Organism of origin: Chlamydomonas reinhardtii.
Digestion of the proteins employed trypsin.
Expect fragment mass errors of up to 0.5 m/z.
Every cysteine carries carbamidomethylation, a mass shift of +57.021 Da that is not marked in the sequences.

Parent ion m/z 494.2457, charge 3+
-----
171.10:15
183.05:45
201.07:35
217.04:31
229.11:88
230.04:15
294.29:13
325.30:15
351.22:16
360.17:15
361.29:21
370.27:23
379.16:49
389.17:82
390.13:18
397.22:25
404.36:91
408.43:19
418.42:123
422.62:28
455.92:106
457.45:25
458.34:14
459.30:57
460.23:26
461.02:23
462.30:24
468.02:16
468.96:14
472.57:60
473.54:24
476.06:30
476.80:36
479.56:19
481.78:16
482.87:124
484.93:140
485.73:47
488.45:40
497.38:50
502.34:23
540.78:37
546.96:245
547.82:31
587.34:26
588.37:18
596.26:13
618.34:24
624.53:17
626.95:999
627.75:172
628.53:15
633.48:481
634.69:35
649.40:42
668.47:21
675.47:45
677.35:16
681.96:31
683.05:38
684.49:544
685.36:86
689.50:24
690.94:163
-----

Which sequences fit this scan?
LDCVGEGYKVNAR
Confidence: 99%
Also possible: none found

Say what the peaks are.
229.11 = b2, 389.17 = b3, 390.13 = b3 iso1, 404.36 = y7++, 418.42 = y11+++, 459.30 = y4, 497.38 = y9++, 546.96 = y10++, 587.34 = y5, 626.95 = y11++, 684.49 = y12++

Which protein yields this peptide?
Apple domain-containing protein (CHLRE_09g397660v5, A0A2K3DER4), residues 194 to 206.

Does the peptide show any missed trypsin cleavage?
1 in total, after K9.

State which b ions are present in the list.
b2 and b3.

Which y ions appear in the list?
y4, y5, y7, y9, y10, y11 and y12.